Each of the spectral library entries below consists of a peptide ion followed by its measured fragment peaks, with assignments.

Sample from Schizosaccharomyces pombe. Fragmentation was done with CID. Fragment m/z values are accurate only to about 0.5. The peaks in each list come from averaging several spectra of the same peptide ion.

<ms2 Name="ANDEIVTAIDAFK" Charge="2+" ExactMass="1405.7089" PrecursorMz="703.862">
<masses>1260.50 1221.60 1113.30 1106.60 1042.50 977.50 928.50 927.40 910.40 909.40 865.50 864.50 853.60 852.40 819.10 814.40 797.40 796.30 766.50 765.40 743.40 726.30 725.40 694.60 692.40 691.60 690.90 687.60 686.30 685.50 683.10 682.00 680.40 679.10 677.20 676.80 672.60 668.60 668.20 667.40 664.40 662.70 659.40 650.90 642.30 629.30 625.30 624.30 611.50 607.30 597.40 595.40 593.30 543.30 526.30 525.20 515.20 508.20 498.20 494.30 480.30 430.20 413.20 365.30</masses>
<heights>12 11 5 8 6 28 5 25 8 10 11 100 5 10 7 14 8 7 7 76 8 6 5 26 8 14 9 8 18 17 7 12 5 7 9 14 6 9 15 6 31 5 5 6 19 6 18 7 5 6 6 5 27 19 11 8 5 7 5 5 42 7 6 6</heights>
<assignment>"b12" "y11" "" "y10" "b10" "y9" "b9 iso1" "b9" "" "b9-H2O" "y8 iso1" "y8" "" "" "" "b8" "b8-NH3" "b8-H2O" "y7 iso1" "y7" "b7" "b7-NH3" "b7-H2O" "" "" "" "" "" "" "" "" "" "" "" "" "" "" "y12++" "" "" "y6" "" "" "" "b6" "" "b6-NH3" "b6-H2O" "y11++" "" "" "" "y5" "b5" "b5-NH3" "b5-H2O" "a5" "" "" "" "y4" "b4" "b4-NH3" "y3"</assignment>
</ms2>
Certainty: confident, 99%

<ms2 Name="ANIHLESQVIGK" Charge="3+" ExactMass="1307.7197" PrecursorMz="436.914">
<masses>746.40 745.60 744.40 743.60 726.60 702.80 701.60 697.80 673.50 631.30 620.10 619.30 613.40 611.30 582.30 572.30 562.90 562.40 544.30 539.60 535.50 528.80 509.80 502.40 497.00 488.40 482.50 473.40 472.30 469.30 429.90 428.60 427.70 425.60 424.50 422.30 421.60 419.10 418.30 417.20 416.30 415.30 412.10 408.00 402.20 401.30 399.00 391.90 383.30 380.90 376.60 371.30 340.00 338.90 331.20 320.90 317.20 306.90 304.40 254.90 204.10 186.00 171.10 130.10</masses>
<heights>7 20 64 30 10 7 15 13 18 30 13 22 14 10 10 11 36 100 22 7 7 14 14 7 22 12 9 13 15 11 32 32 20 66 15 14 44 33 42 15 31 46 12 14 8 8 13 10 9 20 10 14 10 6 17 7 24 25 11 14 11 19 11 7</heights>
<assignment>"" "" "" "" "" "" "" "" "" "y6" "" "y11++" "" "" "b11++" "" "" "y10++" "y5" "" "" "" "" "" "b9++ or y9-H2O++" "" "" "" "" "" "" "" "" "" "" "" "" "" "" "" "" "" "" "" "" "" "" "" "b7++" "y7++" "" "" "" "" "" "" "y3" "" "" "" "y2" "b2" "" "y1-NH3"</assignment>
</ms2>
Certainty: confident, 99%

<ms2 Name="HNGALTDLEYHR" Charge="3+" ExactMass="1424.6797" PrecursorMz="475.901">
<masses>951.50 832.40 822.40 737.40 717.40 710.40 709.30 696.00 692.30 691.20 689.30 647.90 647.30 645.20 636.70 636.30 632.40 626.50 618.60 612.40 605.30 604.30 594.20 588.50 587.80 578.60 561.30 557.90 493.30 488.40 487.80 469.70 467.40 466.40 464.20 461.20 460.20 459.20 458.30 457.40 455.50 455.00 454.00 449.20 443.70 441.50 440.20 432.20 429.20 417.00 388.30 380.30 363.20 359.20 334.60 320.10 312.30 301.20 293.70 252.20 243.10 238.20 216.10 175.30</masses>
<heights>11 15 17 18 19 32 99 25 11 15 14 26 59 46 9 26 20 14 18 9 24 89 11 14 44 12 25 9 34 12 19 20 68 71 100 10 9 10 66 54 12 14 14 14 14 10 14 9 9 31 13 11 18 76 12 9 24 15 23 13 12 16 12 25</heights>
<assignment>"b9" "y6" "b8" "" "y5" "b7 iso1" "b7" "" "" "" "" "" "" "y11++" "" "" "" "b11++" "" "" "y4 iso1" "y4" "" "" "y10++" "" "" "b10++" "b5" "" "" "" "" "" "" "" "" "" "" "" "" "" "" "" "" "" "" "" "" "y6++" "" "b4" "b4-NH3" "y5++" "" "" "y2" "" "" "b2" "" "y3++ or b5-H2O++" "" "y1"</assignment>
</ms2>
Certainty: confident, 99%

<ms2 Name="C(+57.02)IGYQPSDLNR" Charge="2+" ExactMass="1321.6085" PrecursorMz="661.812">
<masses>1064.70 1050.50 1049.50 993.50 992.40 948.40 872.00 830.50 829.50 812.30 811.50 760.20 750.40 723.40 702.50 701.30 653.40 652.50 651.30 650.00 649.20 648.10 645.30 644.40 643.50 640.80 640.10 639.00 637.40 636.30 635.10 634.30 631.00 626.50 625.40 623.30 622.20 619.60 617.50 616.20 614.10 612.60 609.40 608.70 606.60 605.40 604.40 595.50 587.80 581.50 580.20 577.30 574.80 571.00 545.30 523.50 494.20 466.20 451.20 402.30 338.30 331.20 274.10 246.20</masses>
<heights>4 16 38 4 7 4 4 8 25 11 4 5 5 4 24 100 26 96 28 7 7 7 5 20 21 4 5 6 5 4 20 24 9 18 4 7 30 5 4 5 4 5 19 36 4 6 7 5 4 4 7 4 4 4 9 5 13 5 6 4 4 10 6 9</heights>
<assignment>"" "y9 iso1" "y9" "y8 iso1" "y8" "" "" "y7 iso1" "y7" "y7-NH3" "y7-H2O" "" "" "" "" "y6" "" "precursor-H2O++" "" "" "" "" "" "" "" "" "" "" "" "" "" "" "" "" "" "b5 iso1" "b5" "" "" "" "" "" "" "" "" "" "" "" "" "" "" "" "" "" "" "" "b4" "a4" "" "y3" "" "b3" "b2" "a2"</assignment>
</ms2>
Certainty: confident, 99%

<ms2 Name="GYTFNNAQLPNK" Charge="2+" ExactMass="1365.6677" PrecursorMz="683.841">
<masses>1220.40 1146.50 1045.50 1010.40 1009.50 993.50 992.40 991.50 976.30 975.30 974.40 898.50 896.40 879.40 878.40 862.30 861.20 837.40 829.90 787.00 784.60 777.40 768.30 751.40 734.30 674.80 674.00 671.90 670.50 668.60 666.90 666.20 665.70 663.10 662.30 657.70 657.10 655.50 653.30 652.40 651.40 648.10 647.30 645.60 644.40 632.50 630.80 599.30 597.80 591.00 589.50 583.20 573.80 564.80 548.20 523.30 471.30 453.40 429.10 359.20 358.20 341.20 340.20 322.20</masses>
<heights>7 6 16 12 66 9 71 35 5 22 15 33 18 27 15 9 7 6 7 7 17 6 6 13 6 86 27 18 21 8 9 33 13 9 13 7 10 11 8 6 5 54 7 5 7 6 35 20 8 6 5 8 28 27 6 5 57 8 11 6 100 14 7 6</heights>
<assignment>"" "y10" "y9" "b9 iso1" "b9" "" "" "b9-H2O" "" "" "" "y8" "b8" "b8-NH3" "b8-H2O" "" "" "" "" "" "" "" "b7" "b7-NH3" "" "precursor-H2O++" "" "" "y6" "" "" "" "" "" "" "" "" "y11++" "y6-NH3" "y6-H2O" "" "" "" "" "" "" "" "y5" "" "" "" "b5" "y10++" "y10-H2O++" "" "y9++" "y4" "" "" "y3 iso1" "y3" "y3-NH3" "y3-H2O" "b3"</assignment>
</ms2>
Certainty: confident, 99%

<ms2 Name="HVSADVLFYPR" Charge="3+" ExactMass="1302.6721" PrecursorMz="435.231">
<masses>869.40 770.30 756.20 753.50 752.30 723.50 722.40 704.50 696.20 695.50 658.30 657.30 610.40 609.30 583.30 582.30 546.00 517.00 510.30 429.10 426.80 426.30 421.90 421.30 419.50 418.20 417.20 412.80 401.20 400.30 399.20 398.00 385.80 383.40 382.10 378.90 376.80 375.30 373.30 363.00 362.30 361.60 357.40 356.30 352.80 348.90 348.20 314.30 312.20 305.20 292.20 291.60 272.30 261.20 255.40 254.20 233.30 218.00 213.10 211.70 185.00 175.10 158.10 157.10</masses>
<heights>2 3 2 1 5 31 100 3 1 7 3 18 13 69 19 100 1 7 7 2 3 17 2 12 3 15 19 5 5 9 76 5 1 1 16 2 4 2 11 2 7 59 1 2 3 4 18 2 1 4 4 26 11 3 1 2 2 2 3 1 2 41 2 2</heights>
<assignment>"b8" "" "" "" "" "b7 iso1" "b7" "" "" "y5" "" "" "b6 iso1" "b6" "y4 iso1" "y4" "" "b9++" "b5" "" "" "b8-H2O++" "" "" "" "" "y3-H2O" "" "" "" "" "" "" "" "" "" "" "" "" "" "" "b7++" "" "" "b7-H2O++" "" "y5++" "" "" "b6++" "" "y4++" "y2" "" "" "" "" "" "" "" "" "y1" "" "y1-H2O"</assignment>
</ms2>
Certainty: confident, 99%